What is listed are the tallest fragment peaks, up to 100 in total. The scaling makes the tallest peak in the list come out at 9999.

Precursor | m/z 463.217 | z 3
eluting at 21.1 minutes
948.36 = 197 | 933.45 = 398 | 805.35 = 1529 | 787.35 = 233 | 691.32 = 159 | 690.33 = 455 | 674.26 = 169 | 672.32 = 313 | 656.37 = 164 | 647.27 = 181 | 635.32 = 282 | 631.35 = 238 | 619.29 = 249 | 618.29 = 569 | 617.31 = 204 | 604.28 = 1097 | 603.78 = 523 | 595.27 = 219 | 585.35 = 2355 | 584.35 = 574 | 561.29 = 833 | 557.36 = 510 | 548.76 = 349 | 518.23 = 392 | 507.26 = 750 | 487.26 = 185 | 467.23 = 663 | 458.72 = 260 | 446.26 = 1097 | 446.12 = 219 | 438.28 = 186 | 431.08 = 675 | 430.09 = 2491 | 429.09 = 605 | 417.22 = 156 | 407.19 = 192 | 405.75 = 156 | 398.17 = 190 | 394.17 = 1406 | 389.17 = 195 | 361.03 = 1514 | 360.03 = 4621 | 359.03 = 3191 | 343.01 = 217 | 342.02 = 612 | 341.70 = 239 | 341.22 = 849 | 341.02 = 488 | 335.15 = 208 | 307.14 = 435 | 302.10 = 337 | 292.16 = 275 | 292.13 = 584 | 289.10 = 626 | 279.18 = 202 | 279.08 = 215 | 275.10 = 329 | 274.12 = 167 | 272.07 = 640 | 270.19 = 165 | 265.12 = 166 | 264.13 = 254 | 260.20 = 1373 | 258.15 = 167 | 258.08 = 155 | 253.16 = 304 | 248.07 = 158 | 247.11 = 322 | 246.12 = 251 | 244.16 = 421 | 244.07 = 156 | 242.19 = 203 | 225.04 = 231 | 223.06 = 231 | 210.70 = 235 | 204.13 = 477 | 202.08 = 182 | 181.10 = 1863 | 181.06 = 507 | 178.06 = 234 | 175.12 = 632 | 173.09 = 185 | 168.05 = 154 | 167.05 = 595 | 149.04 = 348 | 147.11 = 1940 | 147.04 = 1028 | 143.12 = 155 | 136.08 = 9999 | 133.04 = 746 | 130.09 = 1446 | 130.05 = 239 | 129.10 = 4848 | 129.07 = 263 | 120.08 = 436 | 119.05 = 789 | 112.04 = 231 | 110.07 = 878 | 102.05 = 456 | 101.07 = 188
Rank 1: YQYKDEN[+0.9840]GELK
Posterior probability: 99%
PTMs: deamidation on N7
Formula: C61H90N14O23
Monoisotopic mass: 1386.6303 Da
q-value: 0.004
Neutral mass: 1386.629 Da
Stretches of unproven order: Y1-Q2, G8-E9
What each peak is: 101.07 immonium Q, 102.05 immonium E, 129.10 y(1)-H2O, 130.09 y(1)-NH3, 136.08 immonium Y, 147.11 y(1), 242.19 y(2)-H2O, 260.20 y(2), 264.13 a(2), 274.12 b(2)-H2O, 275.10 b(2)-NH3, 292.13 b(2), 302.10 internal EN[+0.9840]G, 394.17 y(7)-H2O 2+, 407.19 internal YKD, 446.26 y(4), 458.72 y(8)-NH3 2+, 467.23 y(8) 2+, 548.76 y(9) 2+, 561.29 y(5), 603.78 y(10)-H2O 2+, 604.28 y(10)-NH3 2+, 672.32 y(6)-H2O, 690.33 y(6), 787.35 y(7)-H2O, 805.35 y(7), 933.45 y(8)

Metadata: The digesting enzyme was trypsin. Instrument = Q Exactive HF.